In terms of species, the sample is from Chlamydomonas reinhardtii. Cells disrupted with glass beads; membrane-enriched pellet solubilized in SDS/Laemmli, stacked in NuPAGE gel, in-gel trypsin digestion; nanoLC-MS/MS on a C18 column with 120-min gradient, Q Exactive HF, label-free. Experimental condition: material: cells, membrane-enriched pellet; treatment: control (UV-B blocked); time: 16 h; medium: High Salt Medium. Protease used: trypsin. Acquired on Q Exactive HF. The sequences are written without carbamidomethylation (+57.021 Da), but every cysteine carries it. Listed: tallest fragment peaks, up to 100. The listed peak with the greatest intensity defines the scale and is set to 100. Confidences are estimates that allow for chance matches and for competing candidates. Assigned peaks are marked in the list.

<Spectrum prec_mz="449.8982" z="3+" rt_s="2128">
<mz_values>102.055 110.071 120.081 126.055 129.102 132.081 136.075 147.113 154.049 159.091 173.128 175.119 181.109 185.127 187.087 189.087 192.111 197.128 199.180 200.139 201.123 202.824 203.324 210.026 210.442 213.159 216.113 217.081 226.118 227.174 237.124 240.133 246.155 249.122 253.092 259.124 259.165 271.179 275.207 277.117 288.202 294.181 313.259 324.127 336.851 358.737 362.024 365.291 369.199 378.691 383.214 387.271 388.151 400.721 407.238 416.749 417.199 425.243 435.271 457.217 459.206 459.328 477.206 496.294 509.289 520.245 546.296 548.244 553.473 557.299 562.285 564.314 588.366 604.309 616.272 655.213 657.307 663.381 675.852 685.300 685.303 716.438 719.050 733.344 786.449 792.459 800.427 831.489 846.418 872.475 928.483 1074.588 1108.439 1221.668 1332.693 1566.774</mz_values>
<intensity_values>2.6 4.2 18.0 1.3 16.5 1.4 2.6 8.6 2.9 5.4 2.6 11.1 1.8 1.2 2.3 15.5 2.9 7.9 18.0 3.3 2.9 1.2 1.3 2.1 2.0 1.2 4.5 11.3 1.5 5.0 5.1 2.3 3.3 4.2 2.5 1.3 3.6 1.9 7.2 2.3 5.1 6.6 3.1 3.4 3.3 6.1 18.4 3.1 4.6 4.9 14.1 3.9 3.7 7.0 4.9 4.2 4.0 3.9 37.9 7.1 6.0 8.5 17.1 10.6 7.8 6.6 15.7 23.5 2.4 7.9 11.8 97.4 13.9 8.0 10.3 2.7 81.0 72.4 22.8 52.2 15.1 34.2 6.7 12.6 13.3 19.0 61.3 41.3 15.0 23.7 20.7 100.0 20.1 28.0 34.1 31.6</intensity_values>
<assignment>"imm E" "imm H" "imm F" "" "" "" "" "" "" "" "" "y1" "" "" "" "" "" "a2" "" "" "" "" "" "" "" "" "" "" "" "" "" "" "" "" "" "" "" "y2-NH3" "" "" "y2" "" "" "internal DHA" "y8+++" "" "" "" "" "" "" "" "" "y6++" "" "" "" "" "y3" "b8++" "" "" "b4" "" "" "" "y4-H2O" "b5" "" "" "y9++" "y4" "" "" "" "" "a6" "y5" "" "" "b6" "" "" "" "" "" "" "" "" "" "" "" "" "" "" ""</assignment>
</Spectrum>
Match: (pyro)-QLDHAHVEFLR
Match probability: 99%
Molecular formula: C61H90N18O17
Calculated mass: 1346.6731 Da
Error: -0.3 ppm
Backbone bonds with an ion: 9 of 10
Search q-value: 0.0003
Source protein: Phospho-2-dehydro-3-deoxyheptonate aldolase (CHLRE_17g726750v5, A8J6Q7)
Residues: 318-328
Taxon: Chlamydomonas reinhardtii
Measured neutral mass: 1346.673 Da